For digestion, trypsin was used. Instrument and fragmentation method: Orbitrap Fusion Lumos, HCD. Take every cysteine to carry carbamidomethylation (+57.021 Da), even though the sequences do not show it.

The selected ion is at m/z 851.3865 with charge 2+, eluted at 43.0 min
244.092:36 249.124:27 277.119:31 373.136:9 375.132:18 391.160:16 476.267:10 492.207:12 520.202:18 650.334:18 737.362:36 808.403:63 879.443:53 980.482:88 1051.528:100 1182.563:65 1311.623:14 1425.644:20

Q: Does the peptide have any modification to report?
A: No, nothing to report.

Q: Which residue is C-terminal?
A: Lysine, symbol K.

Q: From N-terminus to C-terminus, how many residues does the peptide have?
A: Number of residues: 16.

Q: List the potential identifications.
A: FENEMATAASSSSLEK
P(correct): 99%

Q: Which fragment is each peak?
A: 244.092 = internal EN | 249.124 = a2 | 277.119 = b2 | 373.136 = internal ENE | 375.132 = internal NEM | 391.160 = b3 | 476.267 = y4 | 492.207 = a4 | 520.202 = b4 | 650.334 = y6 | 737.362 = y7 | 808.403 = y8 | 879.443 = y9 | 980.482 = y10 | 1051.528 = y11 | 1182.563 = y12 | 1311.623 = y13 | 1425.644 = y14

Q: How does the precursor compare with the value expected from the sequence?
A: Compared with the calculated m/z (851.3854), the error amounts to +1.2 ppm.

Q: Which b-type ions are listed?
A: b2, b3 and b4.